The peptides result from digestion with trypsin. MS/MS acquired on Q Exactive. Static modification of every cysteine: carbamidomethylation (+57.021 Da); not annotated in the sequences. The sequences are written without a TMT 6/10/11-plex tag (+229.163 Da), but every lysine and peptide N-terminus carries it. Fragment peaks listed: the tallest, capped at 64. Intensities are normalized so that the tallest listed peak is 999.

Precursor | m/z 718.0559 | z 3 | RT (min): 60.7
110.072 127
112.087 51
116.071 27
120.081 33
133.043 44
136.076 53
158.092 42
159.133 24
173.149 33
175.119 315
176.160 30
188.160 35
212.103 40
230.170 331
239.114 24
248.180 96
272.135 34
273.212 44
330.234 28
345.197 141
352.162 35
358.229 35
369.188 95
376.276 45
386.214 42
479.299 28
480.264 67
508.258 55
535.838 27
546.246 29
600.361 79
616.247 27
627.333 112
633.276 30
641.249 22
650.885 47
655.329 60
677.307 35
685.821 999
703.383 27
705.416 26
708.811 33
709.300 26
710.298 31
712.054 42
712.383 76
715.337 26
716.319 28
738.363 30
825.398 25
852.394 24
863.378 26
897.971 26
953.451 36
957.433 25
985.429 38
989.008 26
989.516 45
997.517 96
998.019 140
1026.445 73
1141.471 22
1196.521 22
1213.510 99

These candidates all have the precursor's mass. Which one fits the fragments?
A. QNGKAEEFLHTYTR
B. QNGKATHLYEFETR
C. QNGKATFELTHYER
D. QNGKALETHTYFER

Answer D: QNGKALETHTYFER. b and y ions matched to peaks: 5 for A, 5 for B, 5 for C and 11 for D.

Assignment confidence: almost certain, 99%
Identified fragments: 110.072 [imm H], 112.087 [imm R-NH3], 120.081 [imm F], 136.076 [imm Y], 158.092 [y1-NH3+], 175.119 [y1+], 230.170 [intact tag], 330.234 [a1+], 358.229 [b1+], 479.299 [b5++], 535.838 [b6++], 600.361 [b7++], 650.885 [b8++], 712.054 [precursor-H2O+++], 712.383 [precursor-NH3+++], 715.337 [y5+], 852.394 [y6+], 897.971 [y13++], 953.451 [y7+], 989.516 [b13++]